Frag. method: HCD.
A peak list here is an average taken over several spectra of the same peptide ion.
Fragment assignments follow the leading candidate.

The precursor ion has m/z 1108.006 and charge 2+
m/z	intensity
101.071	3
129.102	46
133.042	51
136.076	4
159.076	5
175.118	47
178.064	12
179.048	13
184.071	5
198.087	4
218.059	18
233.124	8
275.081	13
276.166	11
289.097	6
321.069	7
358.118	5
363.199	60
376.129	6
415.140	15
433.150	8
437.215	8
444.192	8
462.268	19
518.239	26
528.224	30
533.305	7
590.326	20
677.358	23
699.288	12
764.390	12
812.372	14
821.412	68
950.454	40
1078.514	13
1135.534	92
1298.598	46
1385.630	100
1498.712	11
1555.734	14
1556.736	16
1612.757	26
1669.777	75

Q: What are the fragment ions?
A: y1 = 175.118 | y2 = 276.166 | y3 = 363.199 | y4 = 462.268 | y5 = 533.305 | y6 = 590.326 | y7 = 677.358 | y8 = 764.390 | y9 = 821.412 | y10 = 950.454 | y11 = 1078.514 | y12 = 1135.534 | y13 = 1298.598 | y14 = 1385.630 | y15 = 1498.712 | y16 = 1555.734 | y17 = 1612.757 | y18 = 1669.777 | b2 = 159.076 | b4 = 376.129 | b5 = 433.150 | b3-H2O = 198.087 | b4-H2O = 358.118 | b5-H2O = 415.140 | b6-H2O = 528.224 | b9-H2O = 699.288 | b10-H2O = 812.372 | internal GC[Carbamidomethyl] = 218.059 | internal GC[Carbamidomethyl]G = 275.081 | imm(Q) = 101.071 | imm(C(cam)) = 133.042 | imm(Y) = 136.076 | y16 isotope = 1556.736

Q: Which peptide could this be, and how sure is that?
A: GTGC[Carbamidomethyl]GIGGGISYGQEGSSGAVSTR
Posterior probability: 99%

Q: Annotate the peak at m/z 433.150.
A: m/z 433.150 represents b5, namely the first 5 residues (GTGCG), charge 1+.

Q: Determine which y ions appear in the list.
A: y1, y2, y3, y4, y5, y6, y7, y8, y9, y10, y11, y12, y13, y14, y15, y16, y17 and y18.

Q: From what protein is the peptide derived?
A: Keratin-associated protein 1-5 (KRTAP1-5, Q9BYS1), residues 92 to 115.

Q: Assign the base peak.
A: The signal at m/z 1385.630 is annotated y14: the last 14 residues (SYGQEGSSGAVSTR), charge 1+.